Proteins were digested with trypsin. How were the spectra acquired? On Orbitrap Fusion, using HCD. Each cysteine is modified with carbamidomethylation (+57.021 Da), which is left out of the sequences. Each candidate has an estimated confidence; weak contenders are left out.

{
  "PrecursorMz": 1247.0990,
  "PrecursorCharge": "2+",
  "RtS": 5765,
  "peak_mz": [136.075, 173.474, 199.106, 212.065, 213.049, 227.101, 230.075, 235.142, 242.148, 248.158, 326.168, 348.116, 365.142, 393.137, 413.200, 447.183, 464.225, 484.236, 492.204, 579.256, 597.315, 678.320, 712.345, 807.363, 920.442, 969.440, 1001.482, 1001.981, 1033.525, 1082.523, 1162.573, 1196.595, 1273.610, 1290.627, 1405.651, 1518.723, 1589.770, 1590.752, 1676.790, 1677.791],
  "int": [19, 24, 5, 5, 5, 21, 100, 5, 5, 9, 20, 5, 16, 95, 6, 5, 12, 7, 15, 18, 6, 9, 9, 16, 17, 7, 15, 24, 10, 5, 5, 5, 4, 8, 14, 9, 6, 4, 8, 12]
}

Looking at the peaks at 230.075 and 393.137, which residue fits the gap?
Peak-to-peak difference 163.062; matches tyrosine (Y), residue mass 163.063.

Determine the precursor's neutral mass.
It comes to 2492.183 Da, via (m/z − 1.00728) × 2.

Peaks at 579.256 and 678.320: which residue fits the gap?
With a residue mass of 99.068, valine (V) matches the gap of 99.064.

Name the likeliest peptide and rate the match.
DNYVPEVSALDQEIIEVDTDTK
Confidence: firm

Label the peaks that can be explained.
b2 at 230.075; b3 at 393.137; y18^2 13C at 1001.981; int(PE) at 227.101; int(VPE) at 326.168; imm(Y) at 136.075; y5 at 579.256; y8 at 920.442; y7 at 807.363; a3 at 365.142; b4 at 492.204; y18^2 at 1001.482; y12 at 1405.651; y4 at 464.225; y15 13C at 1677.791; y9 at 1033.525; y2 at 248.158; y6 at 678.320; y13 at 1518.723; y11 at 1290.627; y15 at 1676.790; int(PEVSA) at 484.236; y14 at 1589.770; int(PEVSAL) at 597.315; int(PEVS) at 413.200; b2-18 at 212.065; int(PE-28) at 199.106; y10 at 1162.573; b2-17 at 213.049; y11-17 at 1273.610

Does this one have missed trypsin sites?
No, none.

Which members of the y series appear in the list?
y2, y4, y5, y6, y7, y8, y9, y10, y11, y12, y13, y14, y15 and y18.